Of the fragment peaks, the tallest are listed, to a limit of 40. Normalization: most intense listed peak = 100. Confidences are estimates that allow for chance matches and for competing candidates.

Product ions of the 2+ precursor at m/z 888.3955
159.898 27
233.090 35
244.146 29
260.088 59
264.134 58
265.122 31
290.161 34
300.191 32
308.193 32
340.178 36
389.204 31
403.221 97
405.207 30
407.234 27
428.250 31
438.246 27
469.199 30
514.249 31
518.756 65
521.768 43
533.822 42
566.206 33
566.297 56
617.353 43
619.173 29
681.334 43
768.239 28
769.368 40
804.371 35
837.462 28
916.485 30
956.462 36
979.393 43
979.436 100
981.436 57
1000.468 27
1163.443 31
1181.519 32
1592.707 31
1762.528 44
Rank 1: SPPLEASDPYSNDPMR (tentative)
Peak annotations:
m/z 979.436: y8
m/z 264.134: b3-H2O

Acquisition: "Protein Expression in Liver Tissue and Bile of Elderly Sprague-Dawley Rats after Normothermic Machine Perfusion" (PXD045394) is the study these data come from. Sample origin: Rattus norvegicus. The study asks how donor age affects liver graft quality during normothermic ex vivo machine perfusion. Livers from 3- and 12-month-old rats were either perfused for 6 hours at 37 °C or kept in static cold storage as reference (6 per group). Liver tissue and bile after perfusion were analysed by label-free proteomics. Liver tissue homogenized and lyophilized; bile after 6 h perfusion; FASP digestion and desalting; nanoHPLC (UltiMate 3000) coupled to ESI-QTOF Impact II; ProteinScape label-free quantification, emPAI for bile. Sample conditions: strain: Sprague-Dawley; material: liver tissue. Proteolysis: trypsin. Source instrument: impact II.